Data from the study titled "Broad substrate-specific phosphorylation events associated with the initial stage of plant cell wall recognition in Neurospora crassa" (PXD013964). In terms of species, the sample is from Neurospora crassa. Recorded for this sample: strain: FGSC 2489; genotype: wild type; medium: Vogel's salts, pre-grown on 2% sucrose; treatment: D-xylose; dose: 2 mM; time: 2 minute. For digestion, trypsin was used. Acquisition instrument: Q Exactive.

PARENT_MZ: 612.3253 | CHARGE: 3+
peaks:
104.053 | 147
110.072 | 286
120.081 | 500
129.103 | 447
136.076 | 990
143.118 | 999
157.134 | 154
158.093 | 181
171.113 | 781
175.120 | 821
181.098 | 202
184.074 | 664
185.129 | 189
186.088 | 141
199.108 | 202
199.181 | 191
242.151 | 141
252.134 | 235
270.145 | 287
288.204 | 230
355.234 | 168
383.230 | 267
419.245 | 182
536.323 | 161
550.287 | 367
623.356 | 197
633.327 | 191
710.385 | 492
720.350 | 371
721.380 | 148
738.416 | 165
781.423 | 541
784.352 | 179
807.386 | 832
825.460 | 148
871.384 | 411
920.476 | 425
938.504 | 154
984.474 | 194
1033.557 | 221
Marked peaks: immonium M (104.053), a2 (143.118), y1-NH3 (158.093), b2 (171.113), y1 (175.120), b3 (242.151), internal-PTA-H2O (252.134), internal-PTA (270.145), y2 (288.204), internal-PTAL (383.230), y3 (419.245), y4 (550.287), y5-CH4SO (633.327), b8-NH3 (721.380), b8 (738.416), y6 (784.352), y7-CH4SO (807.386), y7 (871.384), y8-CH4SO (920.476), y8 (984.474), y9-CH4SO (1033.557)
Candidates:
#1 GLANPTALLLSSM[+15.9949]MMLR (prob. 0.98)
Modified residues: oxidation on M13; Elemental formula: C78H139N21O23S3; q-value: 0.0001; Protein: Isocitrate dehydrogenase [NAD] subunit 2, mitochondrial (tca-4, Q7S9K8); Protein positions: 317-333; Residues whose order the peaks leave open: G1-L2, N4-L8, S12-M13